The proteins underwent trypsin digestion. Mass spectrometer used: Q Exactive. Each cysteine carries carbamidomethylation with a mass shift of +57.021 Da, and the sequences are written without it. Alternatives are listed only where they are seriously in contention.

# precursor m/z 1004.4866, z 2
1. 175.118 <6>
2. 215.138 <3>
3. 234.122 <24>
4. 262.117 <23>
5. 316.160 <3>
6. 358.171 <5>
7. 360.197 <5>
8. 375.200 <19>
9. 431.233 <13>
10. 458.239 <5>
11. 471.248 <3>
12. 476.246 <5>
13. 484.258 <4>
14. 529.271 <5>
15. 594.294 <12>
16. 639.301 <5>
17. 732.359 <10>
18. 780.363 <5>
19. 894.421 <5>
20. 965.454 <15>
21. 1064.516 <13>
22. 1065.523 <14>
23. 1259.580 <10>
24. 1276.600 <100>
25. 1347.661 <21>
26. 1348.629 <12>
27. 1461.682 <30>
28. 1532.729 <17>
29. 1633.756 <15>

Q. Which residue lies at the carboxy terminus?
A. Arginine [R].

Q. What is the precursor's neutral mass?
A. Mass (neutral) 2006.959 Da, computed as (m/z − 1.00728) × 2.

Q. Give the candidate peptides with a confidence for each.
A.
1. NFLTANAPDVANWYAANR (99%)

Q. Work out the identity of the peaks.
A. y11 = 1276.600, y13 = 1461.682, a2 = 234.122, b2 = 262.117, b3 = 375.200, y14 = 1532.729, y15 = 1633.756, y8 = 965.454, y9 M+1 = 1065.523, y4 = 431.233, y9 = 1064.516, y5 = 594.294, y11-NH3 = 1259.580, b7 = 732.359, y1 = 175.118, y3 = 360.197, y6 = 780.363, y7 = 894.421, b3-NH3 = 358.171, b4 = 476.246, b4-H2O = 458.239, b5-H2O = 529.271, internal LT = 215.138

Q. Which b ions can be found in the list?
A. b2, b3, b4 and b7.